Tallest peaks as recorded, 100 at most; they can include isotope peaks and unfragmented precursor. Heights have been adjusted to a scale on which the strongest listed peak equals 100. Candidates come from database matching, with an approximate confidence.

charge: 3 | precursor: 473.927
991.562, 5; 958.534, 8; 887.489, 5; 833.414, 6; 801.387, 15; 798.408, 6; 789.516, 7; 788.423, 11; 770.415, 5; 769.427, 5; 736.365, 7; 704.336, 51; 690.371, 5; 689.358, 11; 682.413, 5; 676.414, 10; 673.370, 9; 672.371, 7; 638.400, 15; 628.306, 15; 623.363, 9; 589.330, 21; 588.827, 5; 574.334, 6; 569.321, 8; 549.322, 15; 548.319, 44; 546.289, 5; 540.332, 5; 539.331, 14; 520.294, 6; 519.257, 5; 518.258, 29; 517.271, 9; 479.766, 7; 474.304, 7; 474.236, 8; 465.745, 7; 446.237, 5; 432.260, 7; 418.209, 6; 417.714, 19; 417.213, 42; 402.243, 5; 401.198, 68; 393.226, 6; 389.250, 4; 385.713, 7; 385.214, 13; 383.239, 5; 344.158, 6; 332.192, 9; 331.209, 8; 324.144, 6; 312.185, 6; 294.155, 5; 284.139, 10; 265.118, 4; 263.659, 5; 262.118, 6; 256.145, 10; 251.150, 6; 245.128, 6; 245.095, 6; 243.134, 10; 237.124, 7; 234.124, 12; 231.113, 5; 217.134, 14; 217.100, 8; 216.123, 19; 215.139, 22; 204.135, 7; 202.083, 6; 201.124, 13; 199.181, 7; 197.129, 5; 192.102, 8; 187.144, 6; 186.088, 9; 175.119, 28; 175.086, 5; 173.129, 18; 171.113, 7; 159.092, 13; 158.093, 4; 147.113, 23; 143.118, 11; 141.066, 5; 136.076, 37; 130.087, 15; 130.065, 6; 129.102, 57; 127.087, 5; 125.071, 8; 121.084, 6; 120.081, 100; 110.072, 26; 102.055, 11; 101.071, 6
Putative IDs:
1. NFTVAVVDKDGVR, probability 0.99
Mods: none
Calculated mass: 1418.7518 Da
Bonds covered: 9 of 12
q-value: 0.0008
Protein: Proteasome subunit beta (Prosbeta4, Q9VJJ0)
Taxon: Drosophila melanogaster
Measured neutral mass: 1418.759 Da
Stretches of unproven order: N1-F2, T3-V4, G11-V12
Fragment assignments: 120.08 (immonium F), 175.12 (y1), 234.12 (a2), 788.42 (y7), 689.36 (y6), 958.53 (y9), 331.21 (y3), 479.77 (y9^2), 262.12 (b2), 121.08 (immonium F isotope), 574.33 (y5), 245.10 (b2-17), 520.29 (y10-18^2), 446.24 (y4), 887.49 (y8), 770.42 (y7-18), 158.09 (y1-17)

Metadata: The sample under study is from Drosophila melanogaster. Digest: trypsin. Run on Q Exactive, fragmented with HCD.